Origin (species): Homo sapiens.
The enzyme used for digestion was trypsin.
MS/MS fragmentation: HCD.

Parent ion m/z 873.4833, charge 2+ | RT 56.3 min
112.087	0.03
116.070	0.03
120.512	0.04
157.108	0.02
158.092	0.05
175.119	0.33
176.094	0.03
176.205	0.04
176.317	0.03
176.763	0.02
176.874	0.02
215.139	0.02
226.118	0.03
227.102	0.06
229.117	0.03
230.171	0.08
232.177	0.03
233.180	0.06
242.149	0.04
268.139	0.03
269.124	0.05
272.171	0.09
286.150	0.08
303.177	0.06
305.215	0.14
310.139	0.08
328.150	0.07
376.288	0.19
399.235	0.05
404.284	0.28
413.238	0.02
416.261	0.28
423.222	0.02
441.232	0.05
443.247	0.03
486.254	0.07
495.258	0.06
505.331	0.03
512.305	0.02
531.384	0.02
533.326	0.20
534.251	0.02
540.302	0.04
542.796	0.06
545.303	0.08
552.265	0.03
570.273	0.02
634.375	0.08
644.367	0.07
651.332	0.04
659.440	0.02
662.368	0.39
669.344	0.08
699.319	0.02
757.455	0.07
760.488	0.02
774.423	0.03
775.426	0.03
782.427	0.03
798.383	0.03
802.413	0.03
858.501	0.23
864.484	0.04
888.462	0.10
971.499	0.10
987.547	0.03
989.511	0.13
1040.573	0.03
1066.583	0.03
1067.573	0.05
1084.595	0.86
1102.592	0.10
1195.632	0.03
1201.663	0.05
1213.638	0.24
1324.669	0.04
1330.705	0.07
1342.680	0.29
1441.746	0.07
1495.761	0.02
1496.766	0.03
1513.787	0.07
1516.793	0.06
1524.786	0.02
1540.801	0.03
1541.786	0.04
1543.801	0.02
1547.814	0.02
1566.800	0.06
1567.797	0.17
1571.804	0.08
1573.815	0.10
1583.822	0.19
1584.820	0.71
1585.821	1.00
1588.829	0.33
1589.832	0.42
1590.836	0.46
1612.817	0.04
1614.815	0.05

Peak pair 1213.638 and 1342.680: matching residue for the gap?
The distance between the peaks is 129.042, which fits the residue mass of glutamate (E), 129.043.

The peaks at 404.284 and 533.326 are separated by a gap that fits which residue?
Difference 129.042, in line with glutamate (E) (residue mass 129.043).

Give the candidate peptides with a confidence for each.
1. (tmtpro)-VEEPETLVELQR (0.99)

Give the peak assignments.
- y1, 175.12
- y2, 303.18
- y3, 416.26
- y4, 545.30
- y5, 644.37
- y6, 757.46
- y7, 858.50
- y8, 987.55
- y9, 1084.60
- y9^2, 542.80
- y10, 1213.64
- y11, 1342.68
- b1, 404.28
- b2, 533.33
- b3, 662.37
- b5, 888.46
- b6, 989.51
- b7, 1102.59
- b8, 1201.66
- b9, 1330.71
- y1-H2O, 157.11
- y1-NH3, 158.09
- y2-NH3, 286.15
- y3-NH3, 399.24
- y9-H2O, 1066.58
- y9-NH3, 1067.57
- y10-H2O, 1195.63
- y11-H2O, 1324.67
- b6-H2O, 971.50
- a1, 376.29
- a2, 505.33
- a3, 634.38
- p-H2O^2, 864.48
- TL internal, 215.14
- EP internal, 227.10
- VE internal, 229.12
- LQ internal, 242.15
- PET-H2O internal, 310.14
- PET internal, 328.15
- PETL internal, 441.23
- ETLV internal, 443.25
- PETLV internal, 540.30
- PETLVE internal, 669.34
- immonium R-NH3, 112.09
- intact tag, 305.22

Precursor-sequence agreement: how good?
Theoretical m/z = 873.4839, thus error = -0.6 ppm.